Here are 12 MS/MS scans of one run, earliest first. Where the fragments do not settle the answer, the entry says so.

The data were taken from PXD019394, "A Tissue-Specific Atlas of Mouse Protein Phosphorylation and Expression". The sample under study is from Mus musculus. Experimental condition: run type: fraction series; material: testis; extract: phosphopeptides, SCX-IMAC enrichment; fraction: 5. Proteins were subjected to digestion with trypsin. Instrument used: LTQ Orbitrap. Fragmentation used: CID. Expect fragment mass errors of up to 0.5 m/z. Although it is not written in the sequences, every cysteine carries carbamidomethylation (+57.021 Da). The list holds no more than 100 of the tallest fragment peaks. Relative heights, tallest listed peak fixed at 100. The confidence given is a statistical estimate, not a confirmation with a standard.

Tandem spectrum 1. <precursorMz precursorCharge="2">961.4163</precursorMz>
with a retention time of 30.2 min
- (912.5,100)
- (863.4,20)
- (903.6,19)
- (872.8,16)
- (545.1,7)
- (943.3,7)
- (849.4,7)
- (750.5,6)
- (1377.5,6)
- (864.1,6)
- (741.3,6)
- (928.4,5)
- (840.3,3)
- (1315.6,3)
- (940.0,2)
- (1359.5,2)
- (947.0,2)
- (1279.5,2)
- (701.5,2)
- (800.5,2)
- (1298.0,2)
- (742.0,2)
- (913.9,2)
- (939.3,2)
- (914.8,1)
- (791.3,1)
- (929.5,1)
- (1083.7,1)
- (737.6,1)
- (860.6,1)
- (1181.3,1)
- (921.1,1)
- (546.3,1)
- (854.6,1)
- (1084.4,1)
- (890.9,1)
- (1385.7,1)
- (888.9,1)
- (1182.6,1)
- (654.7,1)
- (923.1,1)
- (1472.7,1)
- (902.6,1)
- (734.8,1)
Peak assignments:
  545.1 y5
  741.3 y7 +PV
  1315.6 y12
  750.5 y14^2 +PS
  849.4 y16^2 +PT
  1377.5 b13
  701.5 y14-H3PO4^2
  840.3 y16-H2O^2
  1279.5 b13-H3PO4
  1359.5 b13-H2O
  912.5 precursor-H3PO4^2
  546.3 y5 13C
Best match: GS[Phospho]PTPSPRPGS[Phospho]PVPGSER
Assignment confidence: 0.70
Also possible: GS[Phospho]PTPS[Phospho]PRPGSPVPGSER, 0.15; GSPT[Phospho]PSPRPGS[Phospho]PVPGSER, 0.10

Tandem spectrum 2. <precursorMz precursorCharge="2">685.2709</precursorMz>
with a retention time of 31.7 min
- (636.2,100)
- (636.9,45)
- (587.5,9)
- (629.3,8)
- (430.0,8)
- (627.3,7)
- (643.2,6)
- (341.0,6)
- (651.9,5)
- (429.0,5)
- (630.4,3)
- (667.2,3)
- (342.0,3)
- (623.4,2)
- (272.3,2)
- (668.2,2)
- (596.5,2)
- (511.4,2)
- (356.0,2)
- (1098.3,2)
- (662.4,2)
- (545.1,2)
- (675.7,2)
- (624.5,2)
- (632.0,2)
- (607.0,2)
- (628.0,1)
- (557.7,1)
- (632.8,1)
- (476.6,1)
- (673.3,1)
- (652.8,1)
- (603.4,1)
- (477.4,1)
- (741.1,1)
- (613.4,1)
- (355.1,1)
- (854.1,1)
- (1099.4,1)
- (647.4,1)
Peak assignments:
  272.3 y2 +PR
  629.3 y5 +PPY
  1098.3 b8
  511.4 y8-H3PO4^2
  643.2 b5-H3PO4
  636.2 precursor-H3PO4^2
  630.4 y5 13C
  1099.4 b8 13C
Best match: SYS[Phospho]RS[Phospho]PPYPR
Assignment confidence: 0.55
Also possible: S[Phospho]YSRS[Phospho]PPYPR, 0.30; anything else, 0.15

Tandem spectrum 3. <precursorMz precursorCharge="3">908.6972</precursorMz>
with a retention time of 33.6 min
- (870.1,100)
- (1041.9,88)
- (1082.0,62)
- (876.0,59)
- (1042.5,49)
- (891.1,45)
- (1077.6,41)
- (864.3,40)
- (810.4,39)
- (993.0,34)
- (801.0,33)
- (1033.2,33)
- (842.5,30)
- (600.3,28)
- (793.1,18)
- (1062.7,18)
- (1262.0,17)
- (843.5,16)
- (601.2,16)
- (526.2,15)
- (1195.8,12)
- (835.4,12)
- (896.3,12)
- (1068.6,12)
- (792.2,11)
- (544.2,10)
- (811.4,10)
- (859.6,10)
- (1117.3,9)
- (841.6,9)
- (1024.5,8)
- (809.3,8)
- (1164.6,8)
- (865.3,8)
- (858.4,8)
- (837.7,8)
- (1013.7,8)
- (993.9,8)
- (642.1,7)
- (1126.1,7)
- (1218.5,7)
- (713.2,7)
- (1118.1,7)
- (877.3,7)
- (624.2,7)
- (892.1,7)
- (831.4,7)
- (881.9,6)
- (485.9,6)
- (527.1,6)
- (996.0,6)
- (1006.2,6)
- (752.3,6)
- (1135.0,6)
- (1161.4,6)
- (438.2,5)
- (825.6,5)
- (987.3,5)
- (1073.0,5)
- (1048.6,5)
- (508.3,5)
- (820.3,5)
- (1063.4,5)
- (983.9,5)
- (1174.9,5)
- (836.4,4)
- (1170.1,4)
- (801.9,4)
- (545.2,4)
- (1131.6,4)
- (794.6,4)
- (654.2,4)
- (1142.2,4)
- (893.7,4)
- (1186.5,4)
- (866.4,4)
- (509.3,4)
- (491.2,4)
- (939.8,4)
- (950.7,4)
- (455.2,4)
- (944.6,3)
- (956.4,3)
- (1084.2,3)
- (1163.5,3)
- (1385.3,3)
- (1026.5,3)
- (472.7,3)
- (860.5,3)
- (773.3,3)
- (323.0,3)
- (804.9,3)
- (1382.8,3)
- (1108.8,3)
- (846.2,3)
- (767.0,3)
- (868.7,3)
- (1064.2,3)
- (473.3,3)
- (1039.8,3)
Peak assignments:
  600.3 y5
  842.5 y7 +EI
  792.2 y13^2
  1082.0 y18^2
  1117.3 y19^2 +A
  1174.9 y20^2 +D
  1218.5 y21^2 +S
  1262.0 y22^2 +S
  841.6 y22^3
  491.2 b5
  1024.5 y17-H2O^2
  1068.6 y19-H3PO4^2
  1126.1 y20-H3PO4^2
  809.3 y22-H3PO4^3
  544.2 b6-H2O
  1033.2 y17^2 or y18-H3PO4^2
  1062.7 b20-H3PO4^2 or b19^2
  843.5 y7 13C
Best match: SNSSDAPGEES[Phospho]SS[Phospho]ETEKEIPVEQK
Assignment confidence: 0.25
Also possible: SNSSDAPGEES[Phospho]S[Phospho]SETEKEIPVEQK, 0.15; SNSS[Phospho]DAPGEES[Phospho]SSETEKEIPVEQK, 0.10; SNSS[Phospho]DAPGEESSS[Phospho]ETEKEIPVEQK, 0.05; anything else, 0.45

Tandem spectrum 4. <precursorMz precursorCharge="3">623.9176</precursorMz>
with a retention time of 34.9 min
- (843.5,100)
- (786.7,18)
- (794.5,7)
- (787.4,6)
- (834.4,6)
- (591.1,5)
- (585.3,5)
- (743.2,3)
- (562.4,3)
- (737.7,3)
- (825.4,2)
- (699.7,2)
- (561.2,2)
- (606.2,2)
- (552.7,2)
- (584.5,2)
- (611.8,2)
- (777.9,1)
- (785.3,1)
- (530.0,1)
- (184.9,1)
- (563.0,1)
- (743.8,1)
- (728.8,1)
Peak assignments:
  834.4 y7
  699.7 y11^2
  743.2 y12^2 +S
  786.7 y13^2 +S
  843.5 y14^2 +I
  562.4 b10^2
  737.7 y13-H3PO4^2
  794.5 y14-H3PO4^2
Best match: AIISSS[Phospho]DDS[Phospho]SDEDKLK
Assignment confidence: 0.40
Also possible: AIISSS[Phospho]DDSS[Phospho]DEDKLK, 0.15; AIISS[Phospho]S[Phospho]DDSSDEDKLK, 0.10; AIISS[Phospho]SDDS[Phospho]SDEDKLK, 0.10; anything else, 0.25

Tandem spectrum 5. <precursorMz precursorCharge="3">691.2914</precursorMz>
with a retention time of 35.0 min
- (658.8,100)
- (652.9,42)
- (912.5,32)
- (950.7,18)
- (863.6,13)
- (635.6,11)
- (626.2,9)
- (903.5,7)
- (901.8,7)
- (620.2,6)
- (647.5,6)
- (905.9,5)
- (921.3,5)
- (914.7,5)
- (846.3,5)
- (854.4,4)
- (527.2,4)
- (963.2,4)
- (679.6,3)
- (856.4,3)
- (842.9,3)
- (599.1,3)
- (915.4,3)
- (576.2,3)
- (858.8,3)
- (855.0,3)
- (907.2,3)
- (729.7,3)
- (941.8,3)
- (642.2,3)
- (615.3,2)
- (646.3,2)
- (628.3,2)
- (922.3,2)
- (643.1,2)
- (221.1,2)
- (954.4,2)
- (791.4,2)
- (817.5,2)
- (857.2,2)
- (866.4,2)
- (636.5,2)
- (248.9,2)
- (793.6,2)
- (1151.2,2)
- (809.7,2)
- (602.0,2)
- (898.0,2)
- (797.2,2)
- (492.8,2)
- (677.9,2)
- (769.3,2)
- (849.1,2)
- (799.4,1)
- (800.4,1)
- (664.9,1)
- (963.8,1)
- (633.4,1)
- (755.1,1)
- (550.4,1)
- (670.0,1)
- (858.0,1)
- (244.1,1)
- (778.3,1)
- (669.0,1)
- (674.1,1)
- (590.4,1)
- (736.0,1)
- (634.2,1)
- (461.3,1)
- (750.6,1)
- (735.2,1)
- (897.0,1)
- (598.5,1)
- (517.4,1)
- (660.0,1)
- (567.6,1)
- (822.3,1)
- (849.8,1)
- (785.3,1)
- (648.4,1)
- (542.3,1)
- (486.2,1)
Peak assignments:
  856.4 y7
  626.2 y10^2 +VS[Phospho]Q
  855.0 y14^2
  912.5 y15^2 +D
  921.3 b8
  527.2 y9-H3PO4^2
  863.6 y15-H3PO4^2
  221.1 a2
  658.8 precursor-H3PO4^3
  922.3 b8 13C
Best match: TFDQKDSVS[Phospho]QSS[Phospho]DQVLK
Assignment confidence: 0.60
Also possible: TFDQKDSVS[Phospho]QS[Phospho]SDQVLK, 0.40

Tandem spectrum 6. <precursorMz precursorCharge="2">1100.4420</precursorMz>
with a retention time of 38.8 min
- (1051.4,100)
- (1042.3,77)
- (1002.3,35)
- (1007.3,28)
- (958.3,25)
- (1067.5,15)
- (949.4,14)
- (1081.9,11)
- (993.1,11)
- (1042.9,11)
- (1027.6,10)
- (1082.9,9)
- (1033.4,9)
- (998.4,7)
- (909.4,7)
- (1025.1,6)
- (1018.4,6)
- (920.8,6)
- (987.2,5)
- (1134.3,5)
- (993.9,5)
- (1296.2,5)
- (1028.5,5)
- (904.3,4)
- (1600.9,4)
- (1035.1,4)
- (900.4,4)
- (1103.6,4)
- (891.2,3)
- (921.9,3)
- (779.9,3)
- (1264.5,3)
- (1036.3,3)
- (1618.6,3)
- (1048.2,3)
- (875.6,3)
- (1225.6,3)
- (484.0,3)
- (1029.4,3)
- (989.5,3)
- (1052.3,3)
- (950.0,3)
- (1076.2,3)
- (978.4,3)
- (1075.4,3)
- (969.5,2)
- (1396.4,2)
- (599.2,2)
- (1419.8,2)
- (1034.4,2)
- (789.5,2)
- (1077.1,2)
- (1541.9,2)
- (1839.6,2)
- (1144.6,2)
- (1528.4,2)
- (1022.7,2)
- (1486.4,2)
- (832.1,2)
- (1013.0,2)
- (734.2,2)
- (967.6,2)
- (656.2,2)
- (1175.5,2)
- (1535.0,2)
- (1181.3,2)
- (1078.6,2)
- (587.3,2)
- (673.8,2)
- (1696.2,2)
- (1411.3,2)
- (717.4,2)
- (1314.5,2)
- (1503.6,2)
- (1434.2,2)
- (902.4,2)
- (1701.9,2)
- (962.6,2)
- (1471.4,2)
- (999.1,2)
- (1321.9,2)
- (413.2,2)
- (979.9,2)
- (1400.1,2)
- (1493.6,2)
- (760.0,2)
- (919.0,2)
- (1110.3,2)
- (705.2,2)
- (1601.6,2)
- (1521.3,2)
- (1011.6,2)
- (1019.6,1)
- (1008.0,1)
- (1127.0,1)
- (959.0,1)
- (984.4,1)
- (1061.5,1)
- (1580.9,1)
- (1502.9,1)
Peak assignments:
  789.5 y6
  904.3 y7 +D
  1134.3 y9 +DD
  1007.3 y17^2
  484.0 b5
  599.2 b6 +D
  1181.3 b11
  1296.2 b12 +D
  1027.6 b18^2
  1002.3 y8-NH3
  1503.6 y13-H3PO4
  1618.6 y14-H3PO4
  958.3 y17-H3PO4^2
  1048.2 b10-H2O
  978.4 b18-H3PO4^2
  1051.4 precursor-H3PO4^2
Best match: SVPTVDS[Phospho]GNEDDDSS[Phospho]FKIK
Assignment confidence: 0.50
Also possible: SVPTVDS[Phospho]GNEDDDS[Phospho]SFKIK, 0.45

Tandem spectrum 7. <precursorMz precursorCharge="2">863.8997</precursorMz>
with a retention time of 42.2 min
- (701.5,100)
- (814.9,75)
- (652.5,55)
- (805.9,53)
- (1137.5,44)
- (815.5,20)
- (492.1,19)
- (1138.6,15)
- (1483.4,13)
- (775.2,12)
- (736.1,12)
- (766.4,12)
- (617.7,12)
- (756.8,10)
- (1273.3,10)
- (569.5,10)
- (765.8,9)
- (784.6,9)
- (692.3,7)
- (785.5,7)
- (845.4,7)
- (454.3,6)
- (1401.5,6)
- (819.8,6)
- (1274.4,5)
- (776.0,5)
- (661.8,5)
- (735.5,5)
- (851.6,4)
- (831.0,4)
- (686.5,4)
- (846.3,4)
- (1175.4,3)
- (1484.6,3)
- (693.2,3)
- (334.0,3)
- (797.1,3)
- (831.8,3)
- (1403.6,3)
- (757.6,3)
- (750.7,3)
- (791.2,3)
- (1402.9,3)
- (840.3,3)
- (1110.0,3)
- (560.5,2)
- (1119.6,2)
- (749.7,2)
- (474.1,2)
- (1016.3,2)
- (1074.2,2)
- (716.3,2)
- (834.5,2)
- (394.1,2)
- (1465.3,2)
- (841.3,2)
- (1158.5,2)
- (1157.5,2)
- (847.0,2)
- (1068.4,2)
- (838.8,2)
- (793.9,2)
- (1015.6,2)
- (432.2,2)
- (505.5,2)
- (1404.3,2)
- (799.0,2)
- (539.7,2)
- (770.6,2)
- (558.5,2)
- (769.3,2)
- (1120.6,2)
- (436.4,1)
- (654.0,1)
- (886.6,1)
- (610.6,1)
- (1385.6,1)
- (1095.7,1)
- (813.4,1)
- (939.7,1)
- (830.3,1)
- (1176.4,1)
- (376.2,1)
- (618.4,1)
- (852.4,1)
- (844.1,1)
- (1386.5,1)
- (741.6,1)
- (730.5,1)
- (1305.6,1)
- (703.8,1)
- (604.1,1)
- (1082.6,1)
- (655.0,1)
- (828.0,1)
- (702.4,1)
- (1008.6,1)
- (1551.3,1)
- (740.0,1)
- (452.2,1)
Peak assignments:
  454.3 y4
  1137.5 y10
  569.5 y10^2
  1401.5 y12 +PS[Phospho]
  701.5 y12^2
  784.6 y13^2 +S[Phospho]
  1273.3 b11
  1483.4 b13 +PL
  736.1 y13-H3PO4^2
  492.1 b5-H3PO4
  1175.4 b11-H3PO4
  1465.3 b13-H2O
  652.5 y12-H3PO4^2 or y11^2
  814.9 precursor-H3PO4^2
  1138.6 y10 13C
  1176.4 b11-H3PO4 13C
  1274.4 b11 13C
  1484.6 b13 13C
Best match: ASS[Phospho]PS[Phospho]PPGRLYPLPK
Assignment confidence: 0.95

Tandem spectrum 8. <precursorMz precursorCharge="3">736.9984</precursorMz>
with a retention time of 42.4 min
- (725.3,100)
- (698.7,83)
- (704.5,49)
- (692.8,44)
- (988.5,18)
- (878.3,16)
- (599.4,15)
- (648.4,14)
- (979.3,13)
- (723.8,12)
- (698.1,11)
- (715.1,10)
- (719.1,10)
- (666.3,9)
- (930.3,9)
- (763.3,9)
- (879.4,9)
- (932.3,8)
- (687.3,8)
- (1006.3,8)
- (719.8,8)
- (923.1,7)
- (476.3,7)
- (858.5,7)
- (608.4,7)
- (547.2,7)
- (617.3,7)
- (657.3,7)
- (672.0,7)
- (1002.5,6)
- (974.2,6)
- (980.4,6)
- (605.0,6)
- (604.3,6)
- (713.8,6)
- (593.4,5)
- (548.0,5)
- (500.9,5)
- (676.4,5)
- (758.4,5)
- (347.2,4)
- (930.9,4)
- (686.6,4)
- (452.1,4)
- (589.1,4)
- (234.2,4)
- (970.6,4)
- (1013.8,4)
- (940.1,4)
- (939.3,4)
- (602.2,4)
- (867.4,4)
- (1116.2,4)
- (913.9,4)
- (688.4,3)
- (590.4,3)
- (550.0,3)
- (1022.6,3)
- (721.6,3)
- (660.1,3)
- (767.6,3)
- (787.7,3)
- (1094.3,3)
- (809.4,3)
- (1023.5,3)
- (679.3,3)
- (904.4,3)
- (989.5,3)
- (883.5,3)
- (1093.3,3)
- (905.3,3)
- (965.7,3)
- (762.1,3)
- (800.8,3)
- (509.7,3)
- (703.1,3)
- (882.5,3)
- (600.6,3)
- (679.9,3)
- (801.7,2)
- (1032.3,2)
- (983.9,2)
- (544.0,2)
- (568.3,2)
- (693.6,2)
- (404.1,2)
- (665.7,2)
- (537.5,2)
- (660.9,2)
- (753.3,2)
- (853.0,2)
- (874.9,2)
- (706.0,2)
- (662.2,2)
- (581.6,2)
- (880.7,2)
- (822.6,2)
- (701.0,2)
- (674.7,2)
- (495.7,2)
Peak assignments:
  347.2 y3 +ISK
  476.3 y4 +E
  589.1 y5 +I
  676.4 y6 +S
  763.3 y7 +S
  878.3 y8 +D
  1116.2 b9
  666.3 b11^2 +SQ
  723.8 b12^2 +D
  932.3 b16^2
  988.5 b17^2 +I
  904.4 b8-H3PO4
  509.7 b9-H3PO4^2
  674.7 b12-H3PO4^2
  939.3 b17-H3PO4^2
  979.3 b17-H2O^2
  715.1 b12-NH3^2 or b12-H2O^2
  704.5 precursor-H3PO4^3
  879.4 y8 13C
Best match: RT[Phospho]PSLS[Phospho]SLNSQDSSIEISK
Assignment confidence: 0.30
Also possible: RT[Phospho]PSLSS[Phospho]LNSQDSSIEISK, 0.20; RTPS[Phospho]LS[Phospho]SLNSQDSSIEISK, 0.15; RT[Phospho]PS[Phospho]LSSLNSQDSSIEISK, 0.15; anything else, 0.20

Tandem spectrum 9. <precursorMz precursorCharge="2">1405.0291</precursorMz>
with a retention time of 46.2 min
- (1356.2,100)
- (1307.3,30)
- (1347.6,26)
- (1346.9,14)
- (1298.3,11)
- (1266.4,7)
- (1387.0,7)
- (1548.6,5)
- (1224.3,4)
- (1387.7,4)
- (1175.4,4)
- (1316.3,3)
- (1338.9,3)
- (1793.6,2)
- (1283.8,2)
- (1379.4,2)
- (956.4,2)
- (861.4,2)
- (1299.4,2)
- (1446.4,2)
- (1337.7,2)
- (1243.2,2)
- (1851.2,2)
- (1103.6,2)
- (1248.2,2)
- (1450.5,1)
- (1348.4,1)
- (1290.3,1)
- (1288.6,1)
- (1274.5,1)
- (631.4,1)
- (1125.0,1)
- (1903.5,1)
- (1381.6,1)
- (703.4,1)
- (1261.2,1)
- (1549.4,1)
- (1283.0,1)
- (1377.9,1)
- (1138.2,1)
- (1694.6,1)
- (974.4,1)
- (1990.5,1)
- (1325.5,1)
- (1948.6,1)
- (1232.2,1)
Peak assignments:
  861.4 y7
  1266.4 y10 +YEI
  1548.6 y12 +S[Phospho]D
  1224.3 y19^2
  956.4 y8-H2O
  1694.6 y14-H3PO4
  1175.4 y19-H3PO4^2
  1338.9 y21-H2O^2
  1356.2 precursor-H3PO4^2
  1549.4 y12 13C
Best match: NTFTAWS[Phospho]EEDS[Phospho]DYEIDDRDVNK
Assignment confidence: 0.60
Also possible: NTFT[Phospho]AWSEEDS[Phospho]DYEIDDRDVNK, 0.30; NT[Phospho]FTAWSEEDS[Phospho]DYEIDDRDVNK, 0.05

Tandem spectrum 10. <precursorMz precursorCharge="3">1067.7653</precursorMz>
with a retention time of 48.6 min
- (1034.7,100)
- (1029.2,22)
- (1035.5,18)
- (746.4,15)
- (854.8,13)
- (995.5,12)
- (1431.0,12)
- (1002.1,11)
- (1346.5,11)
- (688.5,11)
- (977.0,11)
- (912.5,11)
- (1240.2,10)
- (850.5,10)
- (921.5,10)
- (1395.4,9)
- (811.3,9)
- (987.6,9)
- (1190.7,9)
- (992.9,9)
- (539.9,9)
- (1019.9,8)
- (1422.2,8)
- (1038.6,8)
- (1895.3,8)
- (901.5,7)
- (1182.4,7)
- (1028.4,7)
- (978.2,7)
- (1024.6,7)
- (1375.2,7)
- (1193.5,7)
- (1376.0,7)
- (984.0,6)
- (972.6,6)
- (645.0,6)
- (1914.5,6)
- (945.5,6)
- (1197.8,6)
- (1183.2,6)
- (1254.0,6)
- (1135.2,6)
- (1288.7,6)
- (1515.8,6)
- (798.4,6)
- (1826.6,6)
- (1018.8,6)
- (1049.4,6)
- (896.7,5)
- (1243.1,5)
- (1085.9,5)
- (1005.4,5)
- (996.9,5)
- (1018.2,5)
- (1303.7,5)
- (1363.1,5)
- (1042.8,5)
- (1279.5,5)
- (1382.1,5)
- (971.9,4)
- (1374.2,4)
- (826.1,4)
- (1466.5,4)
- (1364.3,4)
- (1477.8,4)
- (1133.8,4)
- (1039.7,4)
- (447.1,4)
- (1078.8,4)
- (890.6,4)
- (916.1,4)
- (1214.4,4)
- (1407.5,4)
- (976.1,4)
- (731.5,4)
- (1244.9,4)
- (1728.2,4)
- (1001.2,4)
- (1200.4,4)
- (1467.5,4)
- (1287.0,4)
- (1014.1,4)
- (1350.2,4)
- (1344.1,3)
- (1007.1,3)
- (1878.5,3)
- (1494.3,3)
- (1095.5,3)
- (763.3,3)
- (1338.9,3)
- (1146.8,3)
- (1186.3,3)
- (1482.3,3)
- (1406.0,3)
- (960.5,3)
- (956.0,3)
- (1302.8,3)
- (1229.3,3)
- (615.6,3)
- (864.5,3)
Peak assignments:
  763.3 y8
  850.5 y9 +S
  539.9 y11^2 +DL
  1288.7 y13 +PL
  688.5 y14^2 +S
  811.3 y16^2 +MD
  854.8 y17^2 +S
  912.5 y18^2 +D
  977.0 y19^2 +E
  1034.7 y20^2 +D
  1240.2 y23^2 +DS[Phospho]E
  1431.0 y27^2
  1005.4 b10
  1826.6 b17
  1346.5 y26-H3PO4^2
  1382.1 y27-H3PO4^2
  1214.4 b24-H3PO4^2
  746.4 y8-NH3 or y15^2
  1395.4 b14-H3PO4 or y26^2
Best match: GLVAAS[Phospho]GSDS[Phospho]EDEDSMDSPLDLSSSAASGKR
Assignment confidence: 0.50
Also possible: GLVAASGS[Phospho]DS[Phospho]EDEDSMDSPLDLSSSAASGKR, 0.40; GLVAAS[Phospho]GS[Phospho]DSEDEDSMDSPLDLSSSAASGKR, 0.10

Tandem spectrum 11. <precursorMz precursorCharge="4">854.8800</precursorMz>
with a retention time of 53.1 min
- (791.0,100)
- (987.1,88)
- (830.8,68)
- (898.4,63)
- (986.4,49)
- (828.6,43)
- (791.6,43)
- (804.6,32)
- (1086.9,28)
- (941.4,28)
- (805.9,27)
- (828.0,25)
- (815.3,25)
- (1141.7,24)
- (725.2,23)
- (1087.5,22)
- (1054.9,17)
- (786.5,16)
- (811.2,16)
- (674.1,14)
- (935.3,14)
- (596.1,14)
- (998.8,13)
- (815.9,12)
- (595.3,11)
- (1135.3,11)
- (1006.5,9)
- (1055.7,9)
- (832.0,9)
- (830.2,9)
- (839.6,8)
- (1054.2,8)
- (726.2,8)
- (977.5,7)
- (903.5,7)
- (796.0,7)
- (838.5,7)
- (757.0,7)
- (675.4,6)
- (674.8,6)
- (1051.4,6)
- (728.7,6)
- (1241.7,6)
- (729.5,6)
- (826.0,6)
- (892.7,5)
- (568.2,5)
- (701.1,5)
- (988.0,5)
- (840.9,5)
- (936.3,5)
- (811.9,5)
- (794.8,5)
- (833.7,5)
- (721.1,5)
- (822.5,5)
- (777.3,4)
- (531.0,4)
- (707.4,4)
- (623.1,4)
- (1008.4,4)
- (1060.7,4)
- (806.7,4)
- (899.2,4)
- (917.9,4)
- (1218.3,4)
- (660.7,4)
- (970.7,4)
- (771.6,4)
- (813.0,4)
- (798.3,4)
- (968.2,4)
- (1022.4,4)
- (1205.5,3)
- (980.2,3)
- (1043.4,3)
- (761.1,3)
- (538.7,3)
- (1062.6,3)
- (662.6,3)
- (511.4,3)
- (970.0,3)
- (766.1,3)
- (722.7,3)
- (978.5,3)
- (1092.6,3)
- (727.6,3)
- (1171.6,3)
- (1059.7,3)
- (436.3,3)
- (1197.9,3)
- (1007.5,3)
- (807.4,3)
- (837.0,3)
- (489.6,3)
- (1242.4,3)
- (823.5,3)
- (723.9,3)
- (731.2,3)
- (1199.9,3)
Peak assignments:
  986.4 y18^2
  1141.7 y20^2 +T[Phospho]E
  804.6 y21^3 +E
  828.0 y22^3 +A
  898.4 y24^3 +PL
  941.4 y25^3 +E
  596.1 b7
  725.2 b8 +E
  935.3 b10 +PL
  1006.5 b11 +A
  1135.3 b12 +E
  1086.9 b21-H3PO4^2 or y30^3
  830.8 precursor-H3PO4^4
  726.2 b8 13C
  936.3 b10 13C
  1007.5 b11 13C
Best match: SAPPAGDEPLAET[Phospho]ES[Phospho]ESEAELAGFSPVVDVKK
Assignment confidence: 0.35
Also possible: SAPPAGDEPLAETES[Phospho]ES[Phospho]EAELAGFSPVVDVKK, 0.20; SAPPAGDEPLAETES[Phospho]ESEAELAGFS[Phospho]PVVDVKK, 0.20; SAPPAGDEPLAET[Phospho]ESES[Phospho]EAELAGFSPVVDVKK, 0.10; anything else, 0.15

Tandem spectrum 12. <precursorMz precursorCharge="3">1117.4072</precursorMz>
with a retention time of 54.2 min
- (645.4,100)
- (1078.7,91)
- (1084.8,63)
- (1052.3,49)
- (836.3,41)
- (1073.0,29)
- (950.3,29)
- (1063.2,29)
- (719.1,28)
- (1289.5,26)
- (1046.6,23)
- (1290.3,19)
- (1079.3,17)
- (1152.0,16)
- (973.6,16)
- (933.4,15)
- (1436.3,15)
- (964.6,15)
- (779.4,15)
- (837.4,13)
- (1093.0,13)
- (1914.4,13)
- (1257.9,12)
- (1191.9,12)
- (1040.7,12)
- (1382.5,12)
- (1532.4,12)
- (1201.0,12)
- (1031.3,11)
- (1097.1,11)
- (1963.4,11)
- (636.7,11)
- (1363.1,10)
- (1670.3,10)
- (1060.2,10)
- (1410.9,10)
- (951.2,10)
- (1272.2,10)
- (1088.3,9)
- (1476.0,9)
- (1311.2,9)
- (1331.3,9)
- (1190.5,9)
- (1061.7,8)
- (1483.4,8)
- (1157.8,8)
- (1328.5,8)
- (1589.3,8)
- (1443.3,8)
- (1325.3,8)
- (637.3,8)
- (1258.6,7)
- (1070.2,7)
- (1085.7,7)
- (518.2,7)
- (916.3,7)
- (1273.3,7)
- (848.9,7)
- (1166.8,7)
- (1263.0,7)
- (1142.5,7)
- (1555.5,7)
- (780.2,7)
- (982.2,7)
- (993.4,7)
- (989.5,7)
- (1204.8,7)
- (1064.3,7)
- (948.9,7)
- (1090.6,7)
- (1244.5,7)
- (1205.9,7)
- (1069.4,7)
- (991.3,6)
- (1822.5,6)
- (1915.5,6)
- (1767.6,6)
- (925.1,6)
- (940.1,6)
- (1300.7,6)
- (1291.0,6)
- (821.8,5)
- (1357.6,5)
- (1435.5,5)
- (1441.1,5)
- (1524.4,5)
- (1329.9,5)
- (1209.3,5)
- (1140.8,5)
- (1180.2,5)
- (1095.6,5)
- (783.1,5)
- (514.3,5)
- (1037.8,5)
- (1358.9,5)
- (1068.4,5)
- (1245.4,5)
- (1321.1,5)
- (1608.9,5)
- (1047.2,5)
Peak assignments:
  779.4 y6
  836.3 y7 +G
  950.3 y8 +N
  1063.2 y9 +L
  1289.5 y11 +PE
  645.4 y11^2
  1436.3 y12 +F
  1097.1 y18^2
  1532.4 y25^2
  1325.3 b10
  1555.5 b12 +DD
  1670.3 b13 +D
  1914.4 b15 +DE
  1031.3 b16^2 +F
  1201.0 b19^2 +PEL
  1257.9 b20^2 +N
  925.1 b7-H2O
  1060.2 b9-H3PO4
  1963.4 b16-H3PO4
  982.2 b16-H3PO4^2
  1095.6 b18-H3PO4^2
  1152.0 b19-H3PO4^2
  1191.9 b19-H2O^2
  933.4 y8-NH3 or y24-H3PO4^3
  1084.8 precursor-H3PO4^3
  780.2 y6 13C
  837.4 y7 13C
  951.2 y8 13C
  1064.3 y9 13C
  1290.3 y11 13C
  1915.5 b15 13C
Best match: WTS[Phospho]DEEDKSS[Phospho]DDDDEFPELNGPFCAER
Assignment confidence: 0.25
Also possible: WTSDEEDKS[Phospho]S[Phospho]DDDDEFPELNGPFCAER, 0.25; WTS[Phospho]DEEDKS[Phospho]SDDDDEFPELNGPFCAER, 0.20; WT[Phospho]SDEEDKSS[Phospho]DDDDEFPELNGPFCAER, 0.10; anything else, 0.20